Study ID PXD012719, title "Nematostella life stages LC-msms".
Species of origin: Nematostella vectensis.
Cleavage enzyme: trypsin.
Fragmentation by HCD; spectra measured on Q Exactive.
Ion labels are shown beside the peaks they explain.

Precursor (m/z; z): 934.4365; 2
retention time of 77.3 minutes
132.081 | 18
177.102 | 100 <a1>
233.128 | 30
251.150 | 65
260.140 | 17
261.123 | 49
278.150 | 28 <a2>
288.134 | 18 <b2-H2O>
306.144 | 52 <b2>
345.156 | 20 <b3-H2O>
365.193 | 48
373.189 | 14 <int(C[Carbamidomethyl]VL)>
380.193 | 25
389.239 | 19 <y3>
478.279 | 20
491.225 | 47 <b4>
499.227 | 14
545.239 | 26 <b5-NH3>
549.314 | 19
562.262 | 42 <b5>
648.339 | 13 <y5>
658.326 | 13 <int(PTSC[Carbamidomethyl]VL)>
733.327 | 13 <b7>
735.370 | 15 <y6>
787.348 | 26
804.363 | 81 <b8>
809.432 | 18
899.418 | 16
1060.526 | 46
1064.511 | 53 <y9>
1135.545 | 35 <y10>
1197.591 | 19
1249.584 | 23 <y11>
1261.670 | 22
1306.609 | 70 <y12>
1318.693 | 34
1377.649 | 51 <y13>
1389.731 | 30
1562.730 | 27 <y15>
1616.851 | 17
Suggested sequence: [Carbamidomethyl]-FTGQAGNAMPTSC[Carbamidomethyl]VLEK
Assignment confidence: weak
Precursor neutral mass: 1866.858 Da